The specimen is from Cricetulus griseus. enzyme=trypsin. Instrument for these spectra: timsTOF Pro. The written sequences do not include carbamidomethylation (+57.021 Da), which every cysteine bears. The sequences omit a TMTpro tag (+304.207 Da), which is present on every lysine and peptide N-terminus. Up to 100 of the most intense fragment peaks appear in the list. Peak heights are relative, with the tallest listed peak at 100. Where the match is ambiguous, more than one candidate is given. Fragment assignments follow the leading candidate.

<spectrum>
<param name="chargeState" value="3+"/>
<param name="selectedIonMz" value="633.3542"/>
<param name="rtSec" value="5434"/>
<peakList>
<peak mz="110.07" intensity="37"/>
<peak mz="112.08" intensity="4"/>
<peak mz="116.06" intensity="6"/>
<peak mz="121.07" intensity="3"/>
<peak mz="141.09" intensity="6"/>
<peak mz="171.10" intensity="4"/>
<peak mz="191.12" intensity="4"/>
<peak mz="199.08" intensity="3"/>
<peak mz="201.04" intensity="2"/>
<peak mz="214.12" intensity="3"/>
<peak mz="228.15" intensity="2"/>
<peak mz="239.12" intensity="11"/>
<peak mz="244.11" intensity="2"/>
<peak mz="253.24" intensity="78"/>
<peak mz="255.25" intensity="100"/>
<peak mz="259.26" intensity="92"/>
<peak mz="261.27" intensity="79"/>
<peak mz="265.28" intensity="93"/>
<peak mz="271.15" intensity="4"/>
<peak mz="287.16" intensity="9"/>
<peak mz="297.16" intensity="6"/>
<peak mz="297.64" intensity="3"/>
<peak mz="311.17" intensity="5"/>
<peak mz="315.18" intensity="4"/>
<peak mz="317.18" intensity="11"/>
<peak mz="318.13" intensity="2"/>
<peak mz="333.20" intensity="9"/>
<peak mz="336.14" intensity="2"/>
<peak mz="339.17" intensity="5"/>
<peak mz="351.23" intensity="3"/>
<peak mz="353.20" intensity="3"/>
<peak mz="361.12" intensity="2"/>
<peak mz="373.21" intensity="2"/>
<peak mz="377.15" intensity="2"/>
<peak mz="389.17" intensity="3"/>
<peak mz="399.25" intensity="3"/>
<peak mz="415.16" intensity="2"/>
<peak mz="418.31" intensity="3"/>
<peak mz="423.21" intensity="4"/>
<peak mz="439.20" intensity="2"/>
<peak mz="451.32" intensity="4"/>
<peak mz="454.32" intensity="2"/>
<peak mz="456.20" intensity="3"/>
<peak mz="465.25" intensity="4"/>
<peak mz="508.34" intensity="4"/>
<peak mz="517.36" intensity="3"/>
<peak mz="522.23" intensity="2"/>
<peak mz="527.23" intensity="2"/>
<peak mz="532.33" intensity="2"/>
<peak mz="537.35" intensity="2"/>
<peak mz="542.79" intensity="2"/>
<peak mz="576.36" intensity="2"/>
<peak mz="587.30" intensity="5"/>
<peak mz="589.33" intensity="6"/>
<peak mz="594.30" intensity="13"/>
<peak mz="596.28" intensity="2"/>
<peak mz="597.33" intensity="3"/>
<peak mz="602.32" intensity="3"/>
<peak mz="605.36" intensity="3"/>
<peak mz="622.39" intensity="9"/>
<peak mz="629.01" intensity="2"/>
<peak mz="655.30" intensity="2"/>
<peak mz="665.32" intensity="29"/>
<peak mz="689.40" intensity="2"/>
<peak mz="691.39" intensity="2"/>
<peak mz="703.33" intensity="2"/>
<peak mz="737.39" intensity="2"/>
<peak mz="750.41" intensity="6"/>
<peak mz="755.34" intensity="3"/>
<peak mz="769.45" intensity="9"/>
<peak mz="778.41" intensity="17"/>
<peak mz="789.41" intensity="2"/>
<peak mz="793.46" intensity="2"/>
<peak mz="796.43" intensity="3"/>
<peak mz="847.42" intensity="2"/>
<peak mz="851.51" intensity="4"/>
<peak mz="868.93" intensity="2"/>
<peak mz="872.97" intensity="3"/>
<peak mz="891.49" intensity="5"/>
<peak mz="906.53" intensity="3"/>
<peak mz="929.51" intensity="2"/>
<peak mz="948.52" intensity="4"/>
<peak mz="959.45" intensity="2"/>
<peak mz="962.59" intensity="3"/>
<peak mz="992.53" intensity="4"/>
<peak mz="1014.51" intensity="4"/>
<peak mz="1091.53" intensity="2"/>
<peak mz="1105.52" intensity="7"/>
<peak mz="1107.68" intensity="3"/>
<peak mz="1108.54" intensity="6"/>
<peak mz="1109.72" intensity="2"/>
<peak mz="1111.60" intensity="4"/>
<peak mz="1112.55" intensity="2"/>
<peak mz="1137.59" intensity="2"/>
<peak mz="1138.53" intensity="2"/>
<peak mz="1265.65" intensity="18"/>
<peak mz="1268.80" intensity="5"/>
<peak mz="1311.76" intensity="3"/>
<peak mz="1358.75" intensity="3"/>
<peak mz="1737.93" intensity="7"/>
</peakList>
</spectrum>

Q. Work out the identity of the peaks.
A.
ion	m/z
immonium H	110.07
b3	665.32
b4	778.41
b2	594.30
y4	769.45
y3	622.39
a4	750.41
b5	891.49
b1	465.25
y1	451.32
b6	992.53
y2	508.34
b7-H2O	1111.60
y3-NH3	605.36
y5	906.53

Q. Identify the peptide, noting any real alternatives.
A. CEAIITHFNGK - almost certain

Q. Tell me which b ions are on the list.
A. b1, b2, b3, b4, b5 and b6.